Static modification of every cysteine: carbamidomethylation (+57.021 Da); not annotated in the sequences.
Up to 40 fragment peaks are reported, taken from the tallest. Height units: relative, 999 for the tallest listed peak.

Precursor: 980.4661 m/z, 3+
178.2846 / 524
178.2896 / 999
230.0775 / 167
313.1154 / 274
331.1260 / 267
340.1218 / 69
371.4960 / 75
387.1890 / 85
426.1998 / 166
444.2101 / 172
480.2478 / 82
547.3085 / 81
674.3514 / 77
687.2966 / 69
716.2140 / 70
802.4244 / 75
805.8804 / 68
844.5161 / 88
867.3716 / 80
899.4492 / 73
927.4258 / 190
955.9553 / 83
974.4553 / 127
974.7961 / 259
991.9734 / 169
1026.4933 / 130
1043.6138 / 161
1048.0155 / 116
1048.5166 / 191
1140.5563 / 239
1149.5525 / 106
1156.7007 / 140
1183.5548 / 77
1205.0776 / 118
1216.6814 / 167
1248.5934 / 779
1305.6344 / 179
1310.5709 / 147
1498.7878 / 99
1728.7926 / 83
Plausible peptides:
- DNTISEGQIAALAMTIFFHDMTMPER	0.90
Chemical formula: C127H199N33O41S3; Calculated monoisotopic mass: 2938.3663 Da; Precursor error: +3.4 ppm; Share of listed intensity explained: 45%; Stretches of unproven order: D1-N2, G7-Q8, I9-A10, A11-I16, F17-R26
Annotated peaks:
1310.5709 → y10+
955.9553 → y16++
1048.0155 → y18++ +IA
1140.5563 → y20++ +GQ
1205.0776 → y21++ +E
1248.5934 → y22++ +S
230.0775 → b2+ +DN
331.1260 → b3+ +T
444.2101 → b4+ +I
313.1154 → b3-H2O+
426.1998 → b4-H2O+
974.4553 → prec-H2O+++
974.7961 → prec-NH3+++
387.1890 → internal-ISEG
1048.5166 → y18++ isotope

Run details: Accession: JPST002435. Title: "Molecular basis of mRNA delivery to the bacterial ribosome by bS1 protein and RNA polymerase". Sample from Escherichia coli. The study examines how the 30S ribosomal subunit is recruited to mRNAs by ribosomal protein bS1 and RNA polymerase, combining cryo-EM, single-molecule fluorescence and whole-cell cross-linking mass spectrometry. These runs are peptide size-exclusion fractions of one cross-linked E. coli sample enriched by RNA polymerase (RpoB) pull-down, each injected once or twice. Sample conditions: fraction: peptide SEC fraction 7. Proteins were subjected to digestion with trypsin. MS/MS on Orbitrap Fusion Lumos, fragmentation by HCD.